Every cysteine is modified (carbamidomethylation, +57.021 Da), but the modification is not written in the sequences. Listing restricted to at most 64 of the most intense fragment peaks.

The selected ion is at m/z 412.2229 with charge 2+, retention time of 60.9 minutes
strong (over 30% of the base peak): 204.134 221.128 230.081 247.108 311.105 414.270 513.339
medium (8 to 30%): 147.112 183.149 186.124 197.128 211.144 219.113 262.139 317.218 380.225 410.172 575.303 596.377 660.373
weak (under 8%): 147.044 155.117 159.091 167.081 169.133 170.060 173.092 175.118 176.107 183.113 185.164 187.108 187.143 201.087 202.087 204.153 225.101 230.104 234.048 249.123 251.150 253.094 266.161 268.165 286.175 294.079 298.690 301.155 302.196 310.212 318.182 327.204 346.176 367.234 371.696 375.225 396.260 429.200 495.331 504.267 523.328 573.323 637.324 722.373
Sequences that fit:
1. YM(+15.99)VPIGK: firm, 99%
Molecular formula: C38H62N8O10S
Calculated monoisotopic mass: 822.4310 Da
Share of listed intensity explained: 59%
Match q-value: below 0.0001
Source protein: 3-methyl-2-oxobutanoate dehydrogenase (2-methylpropanoyl-transferring) (B9G79_13730, A0A1Z3NAU4)
Location: 211-217
Taxon: Bdellovibrio bacteriovorus
Ion assignments: y1 = 147.112; int(VP-28) = 169.133; int(PI-28) = 183.149; y2-18 = 186.124; y2-17 = 187.108; int(VP) = 197.128; y2 = 204.134; int(PI) = 211.144; b2-64 = 247.108; int(PIG) = 268.165; int(VPI) = 310.212; b2 = 311.105; y3 = 317.218; b3-64 = 346.176; int(VPIG) = 367.234; prec-64^2 = 380.225; y4-18 = 396.260; b3 = 410.172; y4 = 414.270; y5 = 513.339; y6-64 = 596.377; y6 = 660.373

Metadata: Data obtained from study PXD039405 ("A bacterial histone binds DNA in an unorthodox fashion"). Experimental condition: organism: Bdellovibrio bacteriovorus; material: cells; extract: whole cell extract; method: Q Exactive, HCD, 120 min gradient. Digested with trypsin. Fragmentation by HCD.